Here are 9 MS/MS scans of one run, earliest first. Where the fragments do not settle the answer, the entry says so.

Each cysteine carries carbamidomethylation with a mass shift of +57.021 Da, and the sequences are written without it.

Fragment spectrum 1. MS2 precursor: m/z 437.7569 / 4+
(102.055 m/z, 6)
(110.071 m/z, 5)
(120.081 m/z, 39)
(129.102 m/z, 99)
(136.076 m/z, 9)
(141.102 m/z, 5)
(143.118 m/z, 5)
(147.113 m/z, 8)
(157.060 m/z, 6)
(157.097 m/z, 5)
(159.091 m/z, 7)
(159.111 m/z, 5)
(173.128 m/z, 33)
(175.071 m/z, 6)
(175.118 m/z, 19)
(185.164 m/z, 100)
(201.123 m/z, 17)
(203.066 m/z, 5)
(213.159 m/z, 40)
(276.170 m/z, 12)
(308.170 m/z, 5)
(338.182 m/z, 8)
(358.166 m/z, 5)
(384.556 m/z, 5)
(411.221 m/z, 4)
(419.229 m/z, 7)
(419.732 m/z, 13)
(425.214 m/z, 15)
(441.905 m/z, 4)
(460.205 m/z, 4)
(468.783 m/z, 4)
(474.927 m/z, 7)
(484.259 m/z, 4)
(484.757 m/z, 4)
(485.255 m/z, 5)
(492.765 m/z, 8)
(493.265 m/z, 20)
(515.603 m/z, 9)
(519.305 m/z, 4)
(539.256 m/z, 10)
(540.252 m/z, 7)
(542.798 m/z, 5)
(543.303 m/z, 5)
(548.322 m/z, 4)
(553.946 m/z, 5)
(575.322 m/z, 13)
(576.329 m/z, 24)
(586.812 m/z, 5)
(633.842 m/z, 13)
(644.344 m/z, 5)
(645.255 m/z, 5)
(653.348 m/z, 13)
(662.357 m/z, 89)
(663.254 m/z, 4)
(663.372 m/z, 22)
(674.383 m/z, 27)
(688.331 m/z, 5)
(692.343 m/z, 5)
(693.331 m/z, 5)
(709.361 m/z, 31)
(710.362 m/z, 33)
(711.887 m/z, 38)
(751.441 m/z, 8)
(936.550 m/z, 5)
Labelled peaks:
y1 +R 175.118
y6 751.441
y8^2+ +GK 468.783
y9^2+ +T 519.305
y11^2+ +GG 576.329
y11^3+ 384.556
y12^2+ +D 633.842
y13^2+ +G 662.357
y13^3+ 441.905
y14^2+ +V 711.887
y14^3+ 474.927
b2 +LV 213.159
y13-H2O^2+ 653.348
a2 185.164
internal-VG-CO 129.102
internal-VG 157.097
imm. F 120.081
Matches: {"LVIVGDGGTGKTTFVKR": 0.99}

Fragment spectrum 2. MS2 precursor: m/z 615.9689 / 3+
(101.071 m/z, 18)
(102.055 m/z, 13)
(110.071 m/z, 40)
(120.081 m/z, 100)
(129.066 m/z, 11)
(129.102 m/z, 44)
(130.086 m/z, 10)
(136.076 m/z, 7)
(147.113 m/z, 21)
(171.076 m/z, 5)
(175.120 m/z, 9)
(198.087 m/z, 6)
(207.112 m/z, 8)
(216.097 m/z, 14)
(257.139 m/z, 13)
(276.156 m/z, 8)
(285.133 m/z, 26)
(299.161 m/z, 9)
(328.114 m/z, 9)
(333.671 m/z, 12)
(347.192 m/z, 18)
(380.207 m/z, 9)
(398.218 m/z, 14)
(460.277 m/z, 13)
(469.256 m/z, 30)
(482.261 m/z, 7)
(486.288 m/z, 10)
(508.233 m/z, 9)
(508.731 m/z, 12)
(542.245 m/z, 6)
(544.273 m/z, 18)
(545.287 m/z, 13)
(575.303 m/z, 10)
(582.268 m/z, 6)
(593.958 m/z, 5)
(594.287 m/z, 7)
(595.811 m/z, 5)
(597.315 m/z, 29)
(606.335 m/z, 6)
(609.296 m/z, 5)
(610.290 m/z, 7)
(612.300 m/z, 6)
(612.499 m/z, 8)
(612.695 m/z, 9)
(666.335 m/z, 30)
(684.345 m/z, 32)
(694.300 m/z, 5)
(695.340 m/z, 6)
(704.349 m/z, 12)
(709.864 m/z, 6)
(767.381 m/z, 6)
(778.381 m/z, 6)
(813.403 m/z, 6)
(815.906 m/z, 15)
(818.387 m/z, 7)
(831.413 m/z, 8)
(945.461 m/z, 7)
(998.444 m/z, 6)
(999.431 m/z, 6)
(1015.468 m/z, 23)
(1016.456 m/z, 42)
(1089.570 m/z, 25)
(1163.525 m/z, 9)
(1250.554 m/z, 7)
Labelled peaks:
y1 +R 175.120
y9 1089.570
y9^2+ 545.287
y10^2+ +T 595.811
y12^2+ +DL 709.864
y13^2+ +D 767.381
y14^2+ +P 815.906
y14^3+ 544.273
b2 +TN 216.097
b2-H2O 198.087
p-NH3^3+ 610.290
internal-PDD 328.114
internal-PDDLT 542.245
imm. E 102.055
imm. F 120.081
Matches: {"TNPDDLTPEEVNKFAR": 0.90}

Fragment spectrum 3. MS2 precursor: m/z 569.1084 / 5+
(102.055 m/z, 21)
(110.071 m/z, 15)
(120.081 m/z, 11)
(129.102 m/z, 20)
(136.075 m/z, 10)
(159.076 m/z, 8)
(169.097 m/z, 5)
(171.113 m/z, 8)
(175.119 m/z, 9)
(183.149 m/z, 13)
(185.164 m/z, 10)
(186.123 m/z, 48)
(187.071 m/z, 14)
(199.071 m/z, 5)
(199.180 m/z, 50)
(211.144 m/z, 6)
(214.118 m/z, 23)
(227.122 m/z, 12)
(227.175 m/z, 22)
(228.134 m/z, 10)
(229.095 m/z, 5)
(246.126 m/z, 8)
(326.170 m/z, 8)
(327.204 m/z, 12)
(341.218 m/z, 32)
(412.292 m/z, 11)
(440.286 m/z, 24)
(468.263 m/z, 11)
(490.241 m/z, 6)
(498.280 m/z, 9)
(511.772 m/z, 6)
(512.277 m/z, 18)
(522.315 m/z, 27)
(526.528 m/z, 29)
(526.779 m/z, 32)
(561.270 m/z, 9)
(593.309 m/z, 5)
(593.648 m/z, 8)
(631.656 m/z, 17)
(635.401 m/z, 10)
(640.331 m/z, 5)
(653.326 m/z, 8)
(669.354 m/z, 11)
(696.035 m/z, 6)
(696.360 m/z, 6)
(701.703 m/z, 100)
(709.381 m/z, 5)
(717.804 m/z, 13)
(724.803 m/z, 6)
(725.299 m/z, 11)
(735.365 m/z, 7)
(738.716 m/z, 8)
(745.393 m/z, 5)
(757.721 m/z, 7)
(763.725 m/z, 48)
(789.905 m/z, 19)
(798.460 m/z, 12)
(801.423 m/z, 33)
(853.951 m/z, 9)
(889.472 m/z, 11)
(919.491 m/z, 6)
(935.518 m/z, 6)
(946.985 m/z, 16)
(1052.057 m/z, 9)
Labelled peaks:
y1 +R 175.119
y4 +PIH 522.315
y5 +L 635.401
y6 +Y 798.460
y7 +H 935.518
y7^2+ 468.263
y10^2+ +NTE 640.331
y13^2+ +GEI 789.905
y14^2+ +K 853.951
y15^3+ +A 593.309
y16^2+ +D 946.985
y16^3+ 631.656
y17^3+ +I 669.354
y18^2+ +P 1052.057
y18^3+ 701.703
y20^3+ +GE 763.725
y21^3+ +I 801.423
b2 +II 227.175
b3 +N 341.218
b4 +V 440.286
a2 199.180
a4 412.292
internal-GE-CO 159.076
internal-IG 171.113
internal-PI-CO 183.149
internal-KG 186.123
internal-GE 187.071
internal-PI 211.144
internal-NV 214.118
internal-IN 228.134
internal-PID 326.170
internal-INV 327.204
imm. E 102.055
imm. H 110.071
imm. Y 136.075
y15^3+ iso1 593.648
Matches: {"IINVIGEPIDAKGEINTEHYLPIHR": 0.99}

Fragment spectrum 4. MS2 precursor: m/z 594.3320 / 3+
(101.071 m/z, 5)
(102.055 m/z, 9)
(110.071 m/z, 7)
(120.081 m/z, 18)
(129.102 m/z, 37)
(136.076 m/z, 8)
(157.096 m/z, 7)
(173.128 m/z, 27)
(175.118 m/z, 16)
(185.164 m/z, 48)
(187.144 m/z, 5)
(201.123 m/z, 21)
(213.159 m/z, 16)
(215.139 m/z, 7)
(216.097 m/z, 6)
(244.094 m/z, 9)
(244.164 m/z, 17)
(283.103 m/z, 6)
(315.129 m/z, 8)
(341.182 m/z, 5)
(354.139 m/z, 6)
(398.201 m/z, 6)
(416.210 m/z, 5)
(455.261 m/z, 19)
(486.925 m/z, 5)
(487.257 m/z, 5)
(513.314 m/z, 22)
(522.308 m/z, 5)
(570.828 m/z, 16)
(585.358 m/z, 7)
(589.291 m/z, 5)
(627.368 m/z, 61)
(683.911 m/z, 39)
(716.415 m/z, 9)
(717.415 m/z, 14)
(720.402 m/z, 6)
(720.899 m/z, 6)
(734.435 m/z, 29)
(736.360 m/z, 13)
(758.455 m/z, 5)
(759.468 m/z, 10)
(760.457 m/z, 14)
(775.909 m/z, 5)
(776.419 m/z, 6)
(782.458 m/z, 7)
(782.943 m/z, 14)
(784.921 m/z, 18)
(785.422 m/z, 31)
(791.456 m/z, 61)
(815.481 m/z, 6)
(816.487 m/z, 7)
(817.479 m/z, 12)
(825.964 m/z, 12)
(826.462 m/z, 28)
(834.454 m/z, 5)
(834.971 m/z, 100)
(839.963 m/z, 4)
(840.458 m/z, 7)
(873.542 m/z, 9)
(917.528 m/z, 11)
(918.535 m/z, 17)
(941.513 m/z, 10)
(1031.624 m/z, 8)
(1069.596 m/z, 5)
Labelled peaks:
y2 +PK 244.164
y4 +PN 455.261
y8 941.513
y11^2+ +ALK 627.368
y13^2+ +AD 720.402
y14^2+ +E 784.921
y15^2+ +V 834.454
b2 +LV 213.159
y1-H2O 129.102
y3-NH3 341.182
y14-H2O^2+ 775.909
a2 185.164
internal-MEII 487.257
imm. E 102.055
y13^2+ iso1 720.899
y14^2+ iso1 785.422
Matches: {"LVEADALKMEIIPNPK": 0.99}

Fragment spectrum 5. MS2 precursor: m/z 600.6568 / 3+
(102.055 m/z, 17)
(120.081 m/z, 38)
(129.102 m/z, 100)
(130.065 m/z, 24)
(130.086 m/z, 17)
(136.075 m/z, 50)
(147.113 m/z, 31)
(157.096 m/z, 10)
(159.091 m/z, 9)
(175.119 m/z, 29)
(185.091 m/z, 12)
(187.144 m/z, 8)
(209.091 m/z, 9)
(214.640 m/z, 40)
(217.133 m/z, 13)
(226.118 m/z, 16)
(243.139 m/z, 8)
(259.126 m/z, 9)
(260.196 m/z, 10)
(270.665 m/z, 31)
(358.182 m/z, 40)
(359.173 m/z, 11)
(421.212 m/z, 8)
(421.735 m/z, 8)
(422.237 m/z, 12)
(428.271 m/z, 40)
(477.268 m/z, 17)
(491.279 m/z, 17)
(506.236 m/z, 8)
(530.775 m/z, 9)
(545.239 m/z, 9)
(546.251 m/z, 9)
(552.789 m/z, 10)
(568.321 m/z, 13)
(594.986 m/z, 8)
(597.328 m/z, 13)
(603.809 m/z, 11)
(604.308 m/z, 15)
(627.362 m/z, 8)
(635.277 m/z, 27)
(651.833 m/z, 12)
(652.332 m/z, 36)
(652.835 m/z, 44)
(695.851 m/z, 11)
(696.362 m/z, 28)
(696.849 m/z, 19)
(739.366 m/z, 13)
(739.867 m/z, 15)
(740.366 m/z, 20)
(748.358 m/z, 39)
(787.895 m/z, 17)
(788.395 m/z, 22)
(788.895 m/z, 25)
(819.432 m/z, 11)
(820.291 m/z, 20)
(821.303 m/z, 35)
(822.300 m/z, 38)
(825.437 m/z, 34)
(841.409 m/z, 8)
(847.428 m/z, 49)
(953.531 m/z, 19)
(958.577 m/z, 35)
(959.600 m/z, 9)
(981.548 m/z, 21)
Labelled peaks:
y1 +K 147.113
y2 +L 260.196
y5 +SSY 597.328
y7 +EV 825.437
y8 +K 953.531
y8^2+ 477.268
b4 506.236
b5 +E 635.277
b6 +I 748.358
b7 +V 847.428
b9^2+ +KE 552.789
y1-H2O 129.102
y1-NH3 130.086
a7 819.432
p-NH3^3+ 594.986
imm. E 102.055
imm. Y 136.075
Matches: {"ARYDEIVKEVSSYLK": 0.99}

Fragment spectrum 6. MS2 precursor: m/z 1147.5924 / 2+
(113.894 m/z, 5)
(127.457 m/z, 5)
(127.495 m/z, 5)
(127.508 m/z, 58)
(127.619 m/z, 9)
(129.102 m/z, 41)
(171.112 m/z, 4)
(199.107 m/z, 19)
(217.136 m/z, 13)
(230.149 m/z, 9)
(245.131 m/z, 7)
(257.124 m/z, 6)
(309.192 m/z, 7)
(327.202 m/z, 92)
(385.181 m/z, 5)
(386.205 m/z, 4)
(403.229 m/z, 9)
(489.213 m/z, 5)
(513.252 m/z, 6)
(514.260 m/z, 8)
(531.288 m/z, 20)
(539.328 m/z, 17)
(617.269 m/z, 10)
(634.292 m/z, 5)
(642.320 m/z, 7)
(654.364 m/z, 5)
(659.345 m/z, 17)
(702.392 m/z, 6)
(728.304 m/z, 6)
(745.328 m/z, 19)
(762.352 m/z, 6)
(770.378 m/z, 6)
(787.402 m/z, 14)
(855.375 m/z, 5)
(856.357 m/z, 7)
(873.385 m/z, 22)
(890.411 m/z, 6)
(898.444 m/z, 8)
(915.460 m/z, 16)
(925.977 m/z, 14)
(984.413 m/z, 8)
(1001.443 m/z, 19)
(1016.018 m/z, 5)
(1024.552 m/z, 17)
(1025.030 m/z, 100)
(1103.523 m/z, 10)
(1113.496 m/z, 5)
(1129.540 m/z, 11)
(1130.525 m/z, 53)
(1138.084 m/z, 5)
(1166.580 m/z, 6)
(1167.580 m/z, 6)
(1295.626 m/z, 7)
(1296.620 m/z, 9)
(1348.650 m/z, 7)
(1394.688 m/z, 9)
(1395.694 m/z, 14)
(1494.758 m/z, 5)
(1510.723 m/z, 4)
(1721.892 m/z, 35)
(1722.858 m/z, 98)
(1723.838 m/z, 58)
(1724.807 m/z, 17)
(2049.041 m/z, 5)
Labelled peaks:
y5 539.328
y6 +Y 702.392
y10 1166.580
y11 +E 1295.626
y12 +V 1394.688
b6 654.364
y10 iso1 1167.580
y11 iso1 1296.620
y12 iso1 1395.694
Matches: {"MVPTKPM(+15.99)VVETFSEYPPLGR": 0.65, "M(+15.99)VPTKPMVVETFSEYPPLGR": 0.25}
Same sequence; the site is what is uncertain.

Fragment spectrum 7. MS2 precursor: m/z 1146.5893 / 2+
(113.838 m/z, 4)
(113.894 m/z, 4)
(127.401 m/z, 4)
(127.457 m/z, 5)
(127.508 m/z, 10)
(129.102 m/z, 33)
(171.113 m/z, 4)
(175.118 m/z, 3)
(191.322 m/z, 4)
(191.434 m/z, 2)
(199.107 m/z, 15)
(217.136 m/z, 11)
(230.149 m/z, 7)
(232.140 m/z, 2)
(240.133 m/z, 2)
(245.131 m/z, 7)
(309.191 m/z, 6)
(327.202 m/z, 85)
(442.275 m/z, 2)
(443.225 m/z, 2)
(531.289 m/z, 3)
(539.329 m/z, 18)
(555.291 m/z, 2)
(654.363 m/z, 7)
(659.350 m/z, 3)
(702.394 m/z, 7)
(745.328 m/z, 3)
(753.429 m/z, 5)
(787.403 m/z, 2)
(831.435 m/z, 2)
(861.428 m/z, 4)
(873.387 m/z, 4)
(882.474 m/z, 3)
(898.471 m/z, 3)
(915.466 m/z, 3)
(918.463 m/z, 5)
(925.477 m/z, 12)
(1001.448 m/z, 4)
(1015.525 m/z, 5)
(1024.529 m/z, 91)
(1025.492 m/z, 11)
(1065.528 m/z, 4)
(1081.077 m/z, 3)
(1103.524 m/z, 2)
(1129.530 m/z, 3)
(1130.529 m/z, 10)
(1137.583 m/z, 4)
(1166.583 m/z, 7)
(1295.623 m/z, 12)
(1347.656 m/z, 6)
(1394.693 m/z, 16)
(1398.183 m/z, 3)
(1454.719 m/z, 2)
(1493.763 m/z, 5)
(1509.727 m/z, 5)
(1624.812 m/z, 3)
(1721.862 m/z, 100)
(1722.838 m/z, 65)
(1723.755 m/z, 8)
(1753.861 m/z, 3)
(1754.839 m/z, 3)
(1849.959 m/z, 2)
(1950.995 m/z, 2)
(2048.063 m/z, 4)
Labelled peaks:
y1 +R 175.118
y2 +G 232.140
y4 +PL 442.275
y5 +P 539.329
y6 +Y 702.394
y7 +E 831.435
y8 +S 918.463
y9 +F 1065.528
y10 +T 1166.583
y11 +E 1295.623
y12 +V 1394.693
y13 +V 1493.763
y14 +M 1624.812
y15 +P 1721.862
y15^2+ 861.428
y16 +K 1849.959
y16^2+ 925.477
y17 +T 1950.995
y18 +P 2048.063
y18^2+ 1024.529
y19^2+ +I 1081.077
b2 +MI 245.131
b4 +PT 443.225
b8 898.471
b15 1753.861
y18-H2O^2+ 1015.525
b10-NH3^2+ 555.291
a2 217.136
p-H2O^2+ 1137.583
internal-LG 171.113
internal-PT 199.107
internal-TK 230.149
internal-PTK-H2O 309.191
internal-PTK 327.202
internal-PTKPMV 654.363
Matches: {"MIPTKPMVVETFSEYPPLGR": 0.99}

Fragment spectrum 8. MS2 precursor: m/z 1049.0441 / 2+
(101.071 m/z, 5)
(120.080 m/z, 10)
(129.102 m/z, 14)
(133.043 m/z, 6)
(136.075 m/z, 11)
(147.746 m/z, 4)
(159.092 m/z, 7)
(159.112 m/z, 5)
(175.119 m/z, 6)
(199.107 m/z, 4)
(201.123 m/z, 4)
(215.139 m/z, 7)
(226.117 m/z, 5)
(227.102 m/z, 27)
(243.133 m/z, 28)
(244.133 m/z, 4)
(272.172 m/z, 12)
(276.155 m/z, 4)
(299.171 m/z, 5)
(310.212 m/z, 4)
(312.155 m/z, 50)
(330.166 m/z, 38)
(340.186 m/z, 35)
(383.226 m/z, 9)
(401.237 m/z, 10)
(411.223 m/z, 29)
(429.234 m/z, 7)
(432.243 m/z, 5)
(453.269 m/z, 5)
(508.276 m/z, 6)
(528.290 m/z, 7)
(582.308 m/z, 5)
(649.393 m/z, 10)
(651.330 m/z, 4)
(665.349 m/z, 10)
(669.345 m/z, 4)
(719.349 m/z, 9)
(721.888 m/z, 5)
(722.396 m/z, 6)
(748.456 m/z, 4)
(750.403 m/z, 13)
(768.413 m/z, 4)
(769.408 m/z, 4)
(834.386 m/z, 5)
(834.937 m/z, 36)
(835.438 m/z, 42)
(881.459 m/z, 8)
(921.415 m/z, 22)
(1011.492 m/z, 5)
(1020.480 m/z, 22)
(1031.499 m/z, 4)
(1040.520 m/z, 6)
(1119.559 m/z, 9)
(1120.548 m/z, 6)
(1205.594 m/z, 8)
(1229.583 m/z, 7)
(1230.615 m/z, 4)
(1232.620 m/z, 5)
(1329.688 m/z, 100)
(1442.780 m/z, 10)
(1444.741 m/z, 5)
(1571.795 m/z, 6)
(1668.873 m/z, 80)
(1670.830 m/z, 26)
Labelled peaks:
y2 +EK 276.155
y4 +GV 432.243
y7 +SAE 719.349
y8 +D 834.386
y9 +S 921.415
y10 +V 1020.480
y11 +V 1119.559
y12 +L 1232.620
y13 +P 1329.688
y13^2+ 665.349
y14 +L 1442.780
y14^2+ 721.888
y15 +E 1571.795
y16 +P 1668.873
y16^2+ 834.937
b2 +IE 243.133
b3 +S 330.166
b4 +V 429.234
b7 +PEL 768.413
y1-H2O 129.102
b3-H2O 312.155
b4-H2O 411.223
b5-H2O 508.276
b7-H2O 750.403
a2 215.139
a4 401.237
internal-PE-CO 199.107
internal-PE 227.102
internal-PLV 310.212
internal-PEL 340.186
internal-ELPL 453.269
internal-PELPLV 649.393
y14^2+ iso1 722.396
y16^2+ iso1 835.438
Matches: {"IESVPELPLVVSDSAEGVEK": 0.90}

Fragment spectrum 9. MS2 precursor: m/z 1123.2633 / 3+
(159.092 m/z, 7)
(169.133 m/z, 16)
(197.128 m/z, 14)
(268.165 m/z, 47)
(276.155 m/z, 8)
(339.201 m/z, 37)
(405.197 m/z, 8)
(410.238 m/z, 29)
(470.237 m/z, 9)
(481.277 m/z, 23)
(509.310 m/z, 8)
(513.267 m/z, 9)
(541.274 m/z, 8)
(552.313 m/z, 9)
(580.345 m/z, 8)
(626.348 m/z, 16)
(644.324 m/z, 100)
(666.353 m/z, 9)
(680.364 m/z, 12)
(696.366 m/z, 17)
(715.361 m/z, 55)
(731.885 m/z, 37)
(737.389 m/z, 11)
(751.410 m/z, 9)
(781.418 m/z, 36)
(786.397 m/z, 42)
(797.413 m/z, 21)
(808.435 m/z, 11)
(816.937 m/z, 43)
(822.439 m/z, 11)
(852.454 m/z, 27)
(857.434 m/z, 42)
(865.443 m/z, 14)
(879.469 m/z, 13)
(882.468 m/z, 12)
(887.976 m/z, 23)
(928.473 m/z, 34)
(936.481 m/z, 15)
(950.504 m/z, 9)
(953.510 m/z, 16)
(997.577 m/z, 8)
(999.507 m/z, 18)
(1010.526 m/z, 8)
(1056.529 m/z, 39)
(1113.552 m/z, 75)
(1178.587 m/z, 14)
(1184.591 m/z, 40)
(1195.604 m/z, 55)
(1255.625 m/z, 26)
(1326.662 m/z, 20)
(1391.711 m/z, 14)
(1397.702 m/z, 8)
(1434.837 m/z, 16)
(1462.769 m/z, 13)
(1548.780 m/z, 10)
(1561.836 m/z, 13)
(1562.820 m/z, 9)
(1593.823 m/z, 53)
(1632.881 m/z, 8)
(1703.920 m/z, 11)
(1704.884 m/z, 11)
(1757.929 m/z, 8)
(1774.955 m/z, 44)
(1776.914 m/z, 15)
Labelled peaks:
y2 +EK 276.155
y3 +E 405.197
y6 +PAA 644.324
y7 +A 715.361
y8 +A 786.397
y9 +A 857.434
y10 +A 928.473
y11 +A 999.507
y12 +G 1056.529
y13 +G 1113.552
y14 +A 1184.591
y15 +A 1255.625
y16 +A 1326.662
y17 +A 1397.702
y19 +PV 1593.823
y19^2+ 797.413
b5 513.267
b6 +I 626.348
b9 +ANA 882.468
b10 +A 953.510
b11 +G 1010.526
b14 +GGA 1195.604
b17 +PVA 1462.769
b18 +V 1561.836
b19 +A 1632.881
b20 +A 1703.920
b21 +A 1774.955
b7-NH3 680.364
b9-NH3 865.443
b10-NH3 936.481
b14-NH3 1178.587
b21-NH3 1757.929
internal-PV-CO 169.133
internal-PV 197.128
internal-APV 268.165
internal-APVA 339.201
internal-PVAAA 410.238
internal-PVAAAA 481.277
internal-PVAVAA 509.310
Matches: {"NLGDLIANAAGGGAPVAVAAAPVAAAAGGAAAAAPAAEEK": 0.99}

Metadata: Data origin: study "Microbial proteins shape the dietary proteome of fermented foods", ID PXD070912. Conditions of this sample: material: tempeh; extract: SDS lysate, S-Trap tryptic peptides. The proteins were cleaved with trypsin. Fragmentation by HCD; spectra measured on Orbitrap Exploris 480.